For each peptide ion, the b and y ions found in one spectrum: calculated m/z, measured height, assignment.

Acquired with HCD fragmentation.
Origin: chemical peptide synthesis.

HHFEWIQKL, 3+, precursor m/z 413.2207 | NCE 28
132.102 (224) y1
138.066 (17) b2(2+)
211.600 (27) b3(2+)
251.173 (62) y4(2+)
260.197 (483) y2
275.125 (1000) b2
276.122 (365) b4(2+)
344.213 (29) y5(2+)
369.161 (219) b5(2+)
388.255 (296) y3
422.194 (287) b3
501.340 (296) y4
551.236 (779) b4
687.419 (177) y5
737.315 (429) b5
850.399 (97) b6
978.458 (29) b7

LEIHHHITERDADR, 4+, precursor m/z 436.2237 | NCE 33
175.119 (372) y1
243.134 (159) b2
316.659 (78) y5(2+)
361.183 (151) y3
371.520 (125) y9(3+)
417.206 (344) y10(3+)
431.704 (174) y7(2+)
462.892 (750) y11(3+)
476.210 (61) y4
488.246 (310) y8(2+)
500.587 (165) y12(3+)
543.601 (261) y13(3+)
556.776 (911) y9(2+)
625.305 (1000) y10(2+)
693.835 (161) y11(2+)

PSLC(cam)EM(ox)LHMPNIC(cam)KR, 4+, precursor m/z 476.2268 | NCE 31
175.119 (340) y1
185.092 (267) b2
232.126 (26) y3(2+)
263.146 (26) y6(3+)
288.668 (72) y4(2+)
298.176 (74) b3
303.214 (184) y2
352.513 (57) y8(3+)
394.216 (304) y6(2+)
458.207 (134) b4
459.736 (81) y7(2+)
463.245 (724) y3
492.717 (162) b8(2+)
528.266 (194) y8(2+)
535.577 (176) y12(3+)
558.238 (131) b9(2+)
573.272 (90) y13(3+)
576.329 (215) y4
584.808 (97) y9(2+)
587.249 (246) b5
602.282 (60) y14(3+)
658.325 (171) y10(2+)
663.786 (91) b11(2+)
690.372 (138) y5
722.846 (261) y11(2+)
787.424 (1000) y6
802.862 (639) y12(2+)
859.404 (20) y13(2+)
918.465 (150) y7
1055.524 (69) y8
1168.608 (21) y9

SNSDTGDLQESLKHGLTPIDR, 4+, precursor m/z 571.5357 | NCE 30
175.119 (459) y1
202.082 (670) b2
250.645 (358) y4(2+)
289.114 (87) b3
403.230 (92) y3
404.141 (71) b4
454.751 (275) y8(2+)
500.283 (1000) y4
518.799 (113) y9(2+)
536.302 (164) y14(3+)
574.644 (125) y15(3+)
593.651 (452) y16(3+)
601.330 (330) y5
618.857 (467) y11(2+)
627.334 (994) y17(3+)
665.676 (431) y18(3+)
683.378 (807) y12(2+)
694.687 (433) y19(3+)
714.414 (185) y6
747.407 (613) y13(2+)
771.436 (405) y7
803.949 (316) y14(2+)
861.463 (160) y15(2+)
889.973 (564) y16(2+)
908.495 (245) y8
940.497 (348) y17(2+)

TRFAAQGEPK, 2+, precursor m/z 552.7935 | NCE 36
147.113 (196) y1
244.166 (1000) y2
258.156 (52) b2
366.693 (18) b7(2+)
430.230 (42) y4
476.262 (26) b4
547.299 (112) b5
629.325 (22) y6
675.357 (76) b6
732.379 (190) b7
847.431 (56) y8
861.421 (985) b8
958.474 (17) b9

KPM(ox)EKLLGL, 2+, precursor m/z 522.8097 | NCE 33
132.102 (331) y1
189.123 (846) y2
226.155 (174) b2
302.207 (236) y3
315.668 (17) b5(2+)
372.210 (313) b6(2+)
373.190 (45) b3
410.236 (17) y7(2+)
428.752 (565) b7(2+)
457.262 (139) b8(2+)
458.762 (1000) y8(2+)
502.233 (299) b4
543.386 (94) y5
630.328 (274) b5
672.429 (103) y6
743.412 (427) b6
819.464 (117) y7
856.496 (167) b7
913.518 (39) b8
916.517 (302) y8

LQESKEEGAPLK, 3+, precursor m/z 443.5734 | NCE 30
147.113 (1000) y1
242.150 (603) b2
243.158 (119) y5(2+)
357.250 (731) y3
479.764 (331) y9(2+)
485.308 (371) y5
544.285 (848) y10(2+)
608.314 (363) y11(2+)
614.351 (324) y6
743.393 (457) y7
958.520 (149) y9

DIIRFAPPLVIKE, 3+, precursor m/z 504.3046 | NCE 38
148.060 (199) y1
229.118 (287) b2
249.655 (50) b4(2+)
276.155 (570) y2
323.190 (31) b5(2+)
342.202 (16) b3
349.726 (99) y6(2+)
358.708 (83) b6(2+)
389.239 (407) y3
398.252 (147) y7(2+)
455.761 (18) b8(2+)
488.308 (246) y4
498.303 (423) b4
512.303 (11) b9(2+)
585.356 (17) y10(2+)
601.392 (138) y5
618.379 (44) b11(2+)
641.898 (18) y11(2+)
645.372 (358) b5
698.440 (225) y12(2+)
698.445 (225) y6
716.409 (1000) b6
795.497 (161) y7
813.462 (26) b7
1023.599 (23) b9

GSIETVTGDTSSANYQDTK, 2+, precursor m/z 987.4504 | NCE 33
145.061 (10) b2
147.113 (40) y1
248.160 (188) y2
258.145 (125) b3
363.187 (220) y3
387.187 (167) b4
488.235 (170) b5
491.246 (256) y4
587.304 (68) b6
654.309 (342) y5
688.351 (74) b7
694.302 (17) y13(2+)
768.352 (350) y6
839.389 (206) y7
926.421 (285) y8
1013.453 (358) y9
1114.501 (368) y10
1229.528 (201) y11
1286.550 (703) y12
1387.597 (1000) y13
1486.666 (168) y14
1587.713 (86) y15

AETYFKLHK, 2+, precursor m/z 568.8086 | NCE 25
147.113 (242) y1
201.087 (495) b2
284.172 (135) y2
302.135 (250) b3
336.713 (7) y5(2+)
397.256 (125) y3
418.245 (53) y6(2+)
465.198 (29) b4
468.769 (1000) y7(2+)
495.756 (111) b8(2+)
525.351 (150) y4
533.290 (182) y8(2+)
612.266 (43) b5
672.419 (369) y5
740.361 (27) b6
835.482 (287) y6
853.445 (140) b7
936.530 (562) y7
990.504 (269) b8
1065.573 (18) y8

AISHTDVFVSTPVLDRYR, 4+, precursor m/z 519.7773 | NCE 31
175.119 (37) y1
185.128 (39) b2
247.645 (56) y3(2+)
305.159 (4) y4(2+)
306.843 (32) y7(3+)
338.182 (19) y2
340.526 (4) y8(3+)
361.701 (10) y5(2+)
409.219 (21) b4
411.235 (20) y6(2+)
436.219 (12) b8(2+)
459.761 (404) y7(2+)
494.283 (66) y3
510.285 (156) y8(2+)
553.801 (1000) y9(2+)
602.316 (23) y15(3+)
603.336 (549) y10(2+)
625.294 (159) b6
631.327 (30) y16(3+)
669.022 (9) y17(3+)
676.870 (143) y11(2+)
724.362 (282) b7
726.404 (29) y12(2+)
783.917 (17) y13(2+)
821.463 (7) y6
834.441 (51) y14(2+)
871.431 (194) b8
918.516 (11) y7
970.499 (12) b9

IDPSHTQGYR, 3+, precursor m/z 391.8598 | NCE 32
175.119 (258) y1
229.118 (257) b2
338.182 (66) y2
381.188 (642) y6(2+)
395.204 (281) y3
424.704 (256) y7(2+)
473.230 (461) y8(2+)
523.262 (381) y4
530.744 (73) y9(2+)
624.310 (1000) y5
761.369 (354) y6
848.401 (411) y7